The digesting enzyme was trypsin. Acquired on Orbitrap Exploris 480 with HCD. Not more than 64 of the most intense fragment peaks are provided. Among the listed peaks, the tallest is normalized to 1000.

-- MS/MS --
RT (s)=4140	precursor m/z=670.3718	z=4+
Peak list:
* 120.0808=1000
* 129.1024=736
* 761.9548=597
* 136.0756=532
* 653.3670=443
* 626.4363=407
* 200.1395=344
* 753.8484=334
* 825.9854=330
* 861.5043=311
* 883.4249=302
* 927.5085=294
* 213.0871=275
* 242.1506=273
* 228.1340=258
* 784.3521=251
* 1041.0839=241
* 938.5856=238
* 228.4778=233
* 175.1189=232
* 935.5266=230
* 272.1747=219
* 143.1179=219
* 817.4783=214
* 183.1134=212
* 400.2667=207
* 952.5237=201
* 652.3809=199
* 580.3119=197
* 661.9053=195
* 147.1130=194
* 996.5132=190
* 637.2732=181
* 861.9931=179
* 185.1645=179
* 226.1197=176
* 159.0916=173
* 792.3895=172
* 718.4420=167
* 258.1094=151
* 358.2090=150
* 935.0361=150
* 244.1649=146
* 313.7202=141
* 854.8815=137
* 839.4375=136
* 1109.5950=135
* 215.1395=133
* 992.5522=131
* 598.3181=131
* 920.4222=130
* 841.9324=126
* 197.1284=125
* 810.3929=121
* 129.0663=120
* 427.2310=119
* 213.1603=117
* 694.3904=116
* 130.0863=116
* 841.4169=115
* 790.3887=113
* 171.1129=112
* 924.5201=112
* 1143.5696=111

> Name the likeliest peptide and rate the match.
QVLQEPDFAQSLLRDPNTPIIRK
ID confidence: almost certain

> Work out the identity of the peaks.
120.08: imm F | 129.10: y1-H2O | 761.95: y13++ | 626.44: y5 | 200.14: a2 | 825.99: y14++ | 861.50: y15++ | 228.13: b2 | 1041.08: y18++ | 938.59: y8 | 817.48: y14-NH3++ | 580.31: b5-H2O | 661.91: y11++ | 147.11: y1 | 792.39: b7-H2O | 718.44: y12++ | 935.04: y16++ | 313.72: y5++ | 992.55: y17++ | 598.32: b5 | 810.39: b7 | 694.39: y18+++ | 130.09: y1-NH3